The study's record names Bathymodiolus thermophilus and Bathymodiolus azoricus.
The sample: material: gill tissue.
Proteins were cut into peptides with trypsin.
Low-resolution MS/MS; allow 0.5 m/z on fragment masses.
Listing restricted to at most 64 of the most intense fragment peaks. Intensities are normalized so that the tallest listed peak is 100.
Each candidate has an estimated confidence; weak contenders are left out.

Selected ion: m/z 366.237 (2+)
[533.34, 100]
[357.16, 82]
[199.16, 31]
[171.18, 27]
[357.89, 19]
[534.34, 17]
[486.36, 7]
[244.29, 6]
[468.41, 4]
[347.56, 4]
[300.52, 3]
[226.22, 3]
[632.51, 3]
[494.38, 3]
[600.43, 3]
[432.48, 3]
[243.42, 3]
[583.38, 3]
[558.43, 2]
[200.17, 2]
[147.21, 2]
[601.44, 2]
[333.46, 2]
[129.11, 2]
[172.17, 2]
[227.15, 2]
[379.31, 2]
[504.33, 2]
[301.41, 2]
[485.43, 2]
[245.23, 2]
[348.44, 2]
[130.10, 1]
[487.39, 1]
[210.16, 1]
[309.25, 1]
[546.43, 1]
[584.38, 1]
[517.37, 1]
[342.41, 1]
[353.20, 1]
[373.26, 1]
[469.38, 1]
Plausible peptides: {"VVTVSVK": "confident, 99%"}
PTMs: none | Molecular formula: C33H62N8O10 | Monoisotopic mass: 730.4589 Da | Matched intensity: 78% | Bonds covered: 6 of 6 | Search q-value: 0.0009
Fragment matches: y1+ (147.21); a2+ (171.18); b2+ (199.16); y3+ (333.46); precursor-H2O++ (357.16); y4+ (432.48); b5-H2O+ (468.41); b5-H2O+ M+1 (469.38); b5+ (486.36); b5+ M+1 (487.39); y5+ (533.34); y5+ M+1 (534.34); y6+ (632.51)